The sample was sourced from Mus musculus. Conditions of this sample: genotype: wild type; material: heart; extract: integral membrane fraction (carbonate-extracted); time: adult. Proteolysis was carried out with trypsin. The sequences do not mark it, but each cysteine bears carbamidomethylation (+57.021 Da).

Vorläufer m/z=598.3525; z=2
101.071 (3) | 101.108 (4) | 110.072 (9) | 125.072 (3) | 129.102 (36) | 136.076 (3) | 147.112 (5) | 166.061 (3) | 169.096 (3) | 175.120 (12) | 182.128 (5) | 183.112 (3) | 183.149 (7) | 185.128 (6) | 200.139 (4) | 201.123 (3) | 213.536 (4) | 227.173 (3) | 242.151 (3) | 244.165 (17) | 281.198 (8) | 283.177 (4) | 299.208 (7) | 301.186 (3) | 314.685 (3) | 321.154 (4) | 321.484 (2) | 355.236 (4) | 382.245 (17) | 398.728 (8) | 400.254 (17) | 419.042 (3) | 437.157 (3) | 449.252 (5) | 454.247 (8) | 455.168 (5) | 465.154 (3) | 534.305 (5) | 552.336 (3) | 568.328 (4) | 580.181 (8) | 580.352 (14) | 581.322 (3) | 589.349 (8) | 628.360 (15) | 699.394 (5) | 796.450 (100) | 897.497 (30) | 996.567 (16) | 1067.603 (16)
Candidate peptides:
1. KAVTPAPPMKR	firm, 99%
Molecular formula: C53H94N16O13S
Calculated mass: 1194.6907 Da
Matched intensity: 65%
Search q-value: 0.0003
Source protein: NADH dehydrogenase [ubiquinone] 1 alpha subcomplex subunit 7 (Ndufa7, Q9Z1P6)
Location: 93-103
Species: Mus musculus
Observed mass: 1194.690 Da
Order not fixed by the main ion series: P7-K10
Fragment matches: 175.12 -> y1, 628.36 -> y5, 314.69 -> y5++, 699.39 -> y6, 796.45 -> y7, 398.73 -> y7++, 897.50 -> y8, 449.25 -> y8++, 996.57 -> y9, 1067.60 -> y10, 534.31 -> y10++, 200.14 -> b2, 299.21 -> b3, 400.25 -> b4, 182.13 -> b2-H2O, 183.11 -> b2-NH3, 281.20 -> b3-H2O, 382.25 -> b4-H2O, 101.11 -> a1, 589.35 -> precursor-H2O++, 169.10 -> internal PA, 201.12 -> internal VT, 454.25 -> internal PPMK